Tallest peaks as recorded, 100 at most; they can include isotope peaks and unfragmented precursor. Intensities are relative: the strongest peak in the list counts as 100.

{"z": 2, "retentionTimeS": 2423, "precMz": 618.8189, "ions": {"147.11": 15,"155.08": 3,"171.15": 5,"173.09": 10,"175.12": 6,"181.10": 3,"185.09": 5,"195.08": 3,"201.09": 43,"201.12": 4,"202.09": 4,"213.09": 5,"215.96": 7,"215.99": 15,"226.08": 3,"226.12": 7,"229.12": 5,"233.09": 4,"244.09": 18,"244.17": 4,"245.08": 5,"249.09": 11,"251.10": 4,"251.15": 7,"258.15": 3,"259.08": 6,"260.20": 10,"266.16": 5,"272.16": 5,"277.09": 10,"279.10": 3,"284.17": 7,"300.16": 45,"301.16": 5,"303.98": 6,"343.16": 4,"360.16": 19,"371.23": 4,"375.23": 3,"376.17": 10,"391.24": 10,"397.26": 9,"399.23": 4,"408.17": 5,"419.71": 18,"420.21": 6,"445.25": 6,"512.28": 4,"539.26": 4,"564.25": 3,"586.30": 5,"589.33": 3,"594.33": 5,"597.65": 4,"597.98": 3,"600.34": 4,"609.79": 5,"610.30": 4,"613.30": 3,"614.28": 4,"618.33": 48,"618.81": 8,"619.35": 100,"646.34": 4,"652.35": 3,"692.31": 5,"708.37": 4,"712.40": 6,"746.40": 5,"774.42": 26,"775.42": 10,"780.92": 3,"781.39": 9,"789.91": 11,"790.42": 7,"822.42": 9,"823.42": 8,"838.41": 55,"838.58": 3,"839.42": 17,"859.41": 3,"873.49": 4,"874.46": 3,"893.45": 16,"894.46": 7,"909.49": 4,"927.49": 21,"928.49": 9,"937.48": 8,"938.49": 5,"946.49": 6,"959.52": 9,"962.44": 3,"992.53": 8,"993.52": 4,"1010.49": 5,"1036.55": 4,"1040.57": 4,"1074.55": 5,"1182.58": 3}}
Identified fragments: 147.11: y(1), 594.33: y(5), 838.41: y(7), 419.71: y(7)^2, 937.48: y(8), 1036.55: y(9), 201.09: b(2), 300.16: b(3), 399.23: b(4), 258.15: y(2)-17, 774.42: y(7)-64, 173.09: a(2), 272.16: a(3), 618.81: parent^2, 564.25: int PM(ox)YGV, 202.09: b(2)+i, 301.16: b(3)+i, 420.21: y(7)^2+i, 775.42: y(7)-64+i, 839.42: y(7)+i, 938.49: y(8)+i
Proposed peptides:
1. AEVVPM(ox)YGVQK - high, 99%
PTMs: oxidation on M6; Chemical formula: C55H89N13O17S; Intensity explained: 33%; Cleavages seen: 5 of 10; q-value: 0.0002; Source protein: Growth hormone inducible transmembrane protein (GHITM, Q3SZK3); Species: Bos taurus; Residues whose order the peaks leave open: A1-E2, P5-M6, Y7-Q10
Apparently also in the isolation window: M(ox)ESSINHISQTVDIHK, charge 3, m/z 618.97; its peaks: 277.09: b(2), 284.17: y(2), 397.26: y(3), 512.28: y(4), 712.40: y(6), 927.49: y(8), 1040.57: y(9)

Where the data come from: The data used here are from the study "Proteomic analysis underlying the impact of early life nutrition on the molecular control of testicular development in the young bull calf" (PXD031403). Sample source (organism): Bos taurus. Sample details: material: testes parenchyma. Digestion enzyme: trypsin. Tandem mass spectra were obtained on Q Exactive by means of HCD fragmentation.